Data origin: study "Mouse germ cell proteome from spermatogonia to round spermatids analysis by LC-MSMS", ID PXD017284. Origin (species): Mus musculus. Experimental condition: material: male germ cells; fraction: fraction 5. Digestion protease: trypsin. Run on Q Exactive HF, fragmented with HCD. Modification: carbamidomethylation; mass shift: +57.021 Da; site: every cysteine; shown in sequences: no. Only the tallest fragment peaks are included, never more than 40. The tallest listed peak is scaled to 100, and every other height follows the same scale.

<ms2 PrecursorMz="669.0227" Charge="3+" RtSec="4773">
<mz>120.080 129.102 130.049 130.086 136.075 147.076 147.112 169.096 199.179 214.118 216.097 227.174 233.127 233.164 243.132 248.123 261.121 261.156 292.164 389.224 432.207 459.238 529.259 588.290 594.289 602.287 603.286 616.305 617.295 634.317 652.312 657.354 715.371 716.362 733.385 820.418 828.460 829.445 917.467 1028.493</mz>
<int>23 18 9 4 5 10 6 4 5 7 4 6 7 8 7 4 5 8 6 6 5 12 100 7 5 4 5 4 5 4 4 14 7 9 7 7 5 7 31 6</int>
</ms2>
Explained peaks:
120.08: imm. F
130.05: y1-NH3
136.08: imm. Y
147.08: y1
199.18: internal LL-CO
214.12: b2
216.10: internal NT
227.17: internal LL
233.13: internal PY-CO
243.13: internal LE
248.12: y2
261.12: internal PY
292.16: internal YK
432.21: y4
459.24: y8++
529.26: y5
602.29: b6-H2O
657.35: y6
715.37: b7-H2O
716.36: b7-NH3
733.39: b7
820.42: y7
828.46: b8-H2O
829.45: b8-NH3
917.47: y8
1028.49: y9-H2O
Likeliest peptide: VNTFSALLLEPYKPPSTQ
Probability correct: 99%
Other candidates: none found
Formula: C93H145N21O28 | Precursor mass error: -5.2 ppm | Share of listed intensity explained: 78% | Cleavages seen: 9 of 17 | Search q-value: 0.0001 | Taxon: Mus musculus